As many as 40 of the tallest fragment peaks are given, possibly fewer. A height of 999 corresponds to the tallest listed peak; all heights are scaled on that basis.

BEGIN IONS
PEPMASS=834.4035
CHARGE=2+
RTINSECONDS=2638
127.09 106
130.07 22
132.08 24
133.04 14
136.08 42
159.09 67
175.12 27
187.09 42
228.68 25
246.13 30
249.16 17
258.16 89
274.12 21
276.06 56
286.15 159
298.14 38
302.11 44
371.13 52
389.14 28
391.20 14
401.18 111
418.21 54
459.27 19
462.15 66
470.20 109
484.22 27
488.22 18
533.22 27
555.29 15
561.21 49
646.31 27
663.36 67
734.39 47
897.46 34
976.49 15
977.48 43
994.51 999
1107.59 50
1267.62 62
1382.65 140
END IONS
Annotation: 175.12: y1, 459.27: y4, 663.36: y6, 734.39: y7, 897.46: y8, 994.51: y9, 1107.59: y10, 1267.62: y11, 1382.65: y12, 286.15: b2, 401.18: b3, 561.21: b4, 977.48: y9-NH3, 258.16: a2, 533.22: a4, 246.13: int. C[Carbamidomethyl]I-CO, 274.12: int. C[Carbamidomethyl]I, 276.06: int. DC[Carbamidomethyl], 302.11: int. WD, 462.15: int. WDC[Carbamidomethyl], 133.04: Imm-C(cam), 136.08: Imm-Y, 159.09: Imm-W
Possible sequences:
#1 VWDC[Carbamidomethyl]IPYAGFGINR (prob. 0.99)
Modifications: carbamidomethylation on C4 | Chemical formula: C77H110N20O20S | Error: -0.1 ppm | Explained intensity: 78% | Bonds covered: 9 of 13 | Observed mass: 1666.792 Da

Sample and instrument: Cleaved with trypsin. MS2 spectra: HCD, acquired on Q Exactive HF.